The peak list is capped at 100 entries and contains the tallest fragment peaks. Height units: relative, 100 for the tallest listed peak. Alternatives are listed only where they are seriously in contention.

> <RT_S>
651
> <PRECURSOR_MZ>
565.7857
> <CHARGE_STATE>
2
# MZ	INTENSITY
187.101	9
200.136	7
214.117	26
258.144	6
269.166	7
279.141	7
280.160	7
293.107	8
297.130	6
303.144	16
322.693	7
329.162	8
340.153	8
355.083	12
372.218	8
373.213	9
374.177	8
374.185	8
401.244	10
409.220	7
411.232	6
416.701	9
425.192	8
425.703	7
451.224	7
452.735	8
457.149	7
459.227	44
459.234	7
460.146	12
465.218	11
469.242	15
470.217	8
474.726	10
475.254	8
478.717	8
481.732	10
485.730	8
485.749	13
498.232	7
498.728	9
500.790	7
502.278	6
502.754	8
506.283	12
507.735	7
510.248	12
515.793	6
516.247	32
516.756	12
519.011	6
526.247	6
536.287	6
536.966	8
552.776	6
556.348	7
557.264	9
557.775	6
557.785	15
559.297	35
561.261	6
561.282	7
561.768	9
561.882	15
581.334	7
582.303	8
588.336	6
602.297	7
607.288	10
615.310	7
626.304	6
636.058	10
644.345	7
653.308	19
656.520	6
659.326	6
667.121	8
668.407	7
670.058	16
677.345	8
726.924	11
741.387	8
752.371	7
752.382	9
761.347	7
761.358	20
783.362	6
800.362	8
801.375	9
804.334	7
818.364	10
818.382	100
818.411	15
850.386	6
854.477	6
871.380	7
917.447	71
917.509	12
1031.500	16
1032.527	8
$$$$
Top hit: VNVGSDGKAHF
Confidence in the match: 99%
Next best: none
Chemical formula: C49H75N15O16; Monoisotopic mass: 1129.5516 Da; Precursor error: +4.6 ppm; Share of listed intensity explained: 36%; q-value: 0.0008; Neutral mass: 1129.557 Da; Order taken from the database: S5-D6, H10-F11
Peaks accounted for: 214.12 is b2; 303.14 is y2; 374.19 is y3; 459.23 is y9^2; 474.73 is b10-NH3^2; 502.28 is y4; 507.74 is y10-NH3^2; 516.25 is y10^2; 557.26 is p-NH3^2; 559.30 is y5; 761.36 is y7; 800.36 is y8-H2O; 818.38 is y8; 917.45 is y9; 1031.50 is y10

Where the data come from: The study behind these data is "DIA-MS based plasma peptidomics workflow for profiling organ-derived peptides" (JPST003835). The specimen is from Mus musculus. Sample conditions: material: pancreas; extract: endogenous peptide extract. No protease was used to prepare these peptides. The mass spectrometer was timsTOF HT.